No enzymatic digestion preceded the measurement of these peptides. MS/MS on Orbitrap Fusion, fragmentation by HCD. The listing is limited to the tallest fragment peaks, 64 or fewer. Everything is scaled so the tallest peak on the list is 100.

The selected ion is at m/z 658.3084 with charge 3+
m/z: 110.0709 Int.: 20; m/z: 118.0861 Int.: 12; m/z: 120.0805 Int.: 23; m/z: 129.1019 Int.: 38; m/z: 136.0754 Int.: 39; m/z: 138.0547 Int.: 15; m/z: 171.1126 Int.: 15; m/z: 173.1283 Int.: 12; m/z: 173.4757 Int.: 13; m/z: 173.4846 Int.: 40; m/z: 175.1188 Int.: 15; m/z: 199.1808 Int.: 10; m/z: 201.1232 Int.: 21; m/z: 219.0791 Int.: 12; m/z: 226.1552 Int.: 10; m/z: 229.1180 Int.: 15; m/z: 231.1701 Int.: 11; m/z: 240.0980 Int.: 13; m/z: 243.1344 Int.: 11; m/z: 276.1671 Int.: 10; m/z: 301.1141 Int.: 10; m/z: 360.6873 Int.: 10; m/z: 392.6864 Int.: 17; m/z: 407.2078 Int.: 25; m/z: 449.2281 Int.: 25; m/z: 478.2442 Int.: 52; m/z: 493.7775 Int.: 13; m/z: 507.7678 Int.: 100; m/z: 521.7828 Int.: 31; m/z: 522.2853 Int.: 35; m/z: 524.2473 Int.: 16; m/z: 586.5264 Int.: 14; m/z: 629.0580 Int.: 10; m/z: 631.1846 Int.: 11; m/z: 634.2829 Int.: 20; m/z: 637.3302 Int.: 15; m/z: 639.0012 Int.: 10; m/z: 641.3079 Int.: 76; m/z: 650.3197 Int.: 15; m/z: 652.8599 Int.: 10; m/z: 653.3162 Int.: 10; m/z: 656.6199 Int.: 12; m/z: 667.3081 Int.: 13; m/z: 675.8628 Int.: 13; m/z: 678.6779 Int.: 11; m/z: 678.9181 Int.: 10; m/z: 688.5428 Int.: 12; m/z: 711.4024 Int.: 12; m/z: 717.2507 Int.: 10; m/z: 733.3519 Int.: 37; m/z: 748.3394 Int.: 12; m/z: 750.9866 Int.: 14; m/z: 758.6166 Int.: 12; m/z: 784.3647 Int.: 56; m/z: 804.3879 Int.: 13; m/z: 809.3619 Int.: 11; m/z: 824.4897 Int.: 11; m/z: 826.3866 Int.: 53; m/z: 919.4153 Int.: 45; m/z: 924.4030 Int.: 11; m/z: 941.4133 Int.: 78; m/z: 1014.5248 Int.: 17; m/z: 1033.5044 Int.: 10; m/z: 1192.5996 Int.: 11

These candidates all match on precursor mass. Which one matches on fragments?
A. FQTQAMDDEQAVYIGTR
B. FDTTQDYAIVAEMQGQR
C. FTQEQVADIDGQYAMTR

FTQEQVADIDGQYAMTR, listed as C. Matched b and y ions by option: 2 for A, 2 for B and 11 for C.

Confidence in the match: 99%
Peak labels: y8+ at 941.4133, y5+ at 641.3079, y7+ at 826.3866, y4+ at 478.2442, b8+ at 919.4153, Imm-Y at 136.0754, b6+ at 733.3519, y3+ at 407.2078, Imm-F at 120.0805, b5+ at 634.2829, y1+ at 175.1188, b7+ at 804.3879, y7-NH3+ at 809.3619, DGQ internal at 301.1141, y2+ at 276.1671